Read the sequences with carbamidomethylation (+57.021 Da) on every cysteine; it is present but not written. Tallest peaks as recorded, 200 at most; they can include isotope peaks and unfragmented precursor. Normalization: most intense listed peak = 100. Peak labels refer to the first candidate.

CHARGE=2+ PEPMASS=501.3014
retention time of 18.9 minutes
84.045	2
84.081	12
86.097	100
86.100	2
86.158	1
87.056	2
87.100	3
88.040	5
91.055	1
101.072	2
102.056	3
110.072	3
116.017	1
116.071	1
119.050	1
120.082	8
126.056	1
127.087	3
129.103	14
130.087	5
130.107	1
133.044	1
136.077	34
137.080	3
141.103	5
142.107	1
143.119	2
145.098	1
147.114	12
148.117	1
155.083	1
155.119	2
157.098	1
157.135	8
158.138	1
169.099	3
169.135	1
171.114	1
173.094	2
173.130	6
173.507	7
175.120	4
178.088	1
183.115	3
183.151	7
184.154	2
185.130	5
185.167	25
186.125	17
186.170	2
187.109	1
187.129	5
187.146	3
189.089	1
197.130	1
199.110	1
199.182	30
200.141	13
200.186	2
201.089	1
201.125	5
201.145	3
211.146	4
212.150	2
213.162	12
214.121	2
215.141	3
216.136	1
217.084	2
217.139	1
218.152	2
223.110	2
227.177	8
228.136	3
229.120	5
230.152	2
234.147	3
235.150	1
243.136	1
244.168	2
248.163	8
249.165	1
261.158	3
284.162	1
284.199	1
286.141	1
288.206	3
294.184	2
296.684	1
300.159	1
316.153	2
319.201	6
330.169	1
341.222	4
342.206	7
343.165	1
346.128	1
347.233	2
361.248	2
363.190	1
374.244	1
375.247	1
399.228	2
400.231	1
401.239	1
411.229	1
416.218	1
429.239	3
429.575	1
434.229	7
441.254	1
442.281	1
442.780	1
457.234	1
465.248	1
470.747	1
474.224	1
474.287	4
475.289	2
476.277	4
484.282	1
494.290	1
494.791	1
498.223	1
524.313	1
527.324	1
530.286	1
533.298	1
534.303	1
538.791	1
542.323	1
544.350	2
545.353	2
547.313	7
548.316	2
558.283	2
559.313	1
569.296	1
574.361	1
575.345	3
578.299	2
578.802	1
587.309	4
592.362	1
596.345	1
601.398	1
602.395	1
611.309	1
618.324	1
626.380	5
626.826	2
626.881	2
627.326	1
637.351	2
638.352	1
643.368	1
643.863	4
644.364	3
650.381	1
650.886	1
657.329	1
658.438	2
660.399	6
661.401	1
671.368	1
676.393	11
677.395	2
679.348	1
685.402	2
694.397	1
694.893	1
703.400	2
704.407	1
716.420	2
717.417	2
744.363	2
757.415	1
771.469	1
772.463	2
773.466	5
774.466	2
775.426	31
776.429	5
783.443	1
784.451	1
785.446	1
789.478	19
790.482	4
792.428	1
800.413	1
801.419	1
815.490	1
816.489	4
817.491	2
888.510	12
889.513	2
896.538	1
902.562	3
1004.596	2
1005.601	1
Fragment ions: y1 (147.114), y2 (218.152), y3 (319.201), y4 (434.229), y5 (547.313), y6 (660.399), y7 (775.426), y8 (888.510), b2 (227.177), b3 (342.206), b7 (784.451), y1-H2O (129.103), y1-NH3 (130.087), y2-H2O (200.141), y2-NH3 (201.125), y4-H2O (416.218), y5-NH3 (530.286), y6-NH3 (643.368), y7-H2O (757.415), a2 (199.182), IDT internal (330.169), DLID internal (457.234), imm. K-NH3 (84.081), imm. L/I (86.097), imm. D (88.040), y1-H2O M+1 (130.107), y1 M+1 (148.117), a2 M+1 (200.186), y5 M+1 (548.316), y6 M+1 (661.401), y7 M+1 (776.429), y8 M+1 (889.513)
Sequences that fit:
  ILDLIDTAK: 0.99
Chemical formula: C45H80N10O15; Calculated mass: 1000.5805 Da; Matched intensity: 40%; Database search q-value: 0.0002; Protein match: 6-phosphogluconolactonase-like protein 2 (SOL2, P37262); Residues whose order the peaks leave open: none

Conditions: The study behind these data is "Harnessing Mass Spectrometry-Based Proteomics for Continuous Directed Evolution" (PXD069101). The analysed material came from Saccharomyces cerevisiae. Recorded for this sample: method: nano C18 LC, Orbitrap Fusion DDA, label-free. Enzyme: trypsin. Fragmentation | HCD.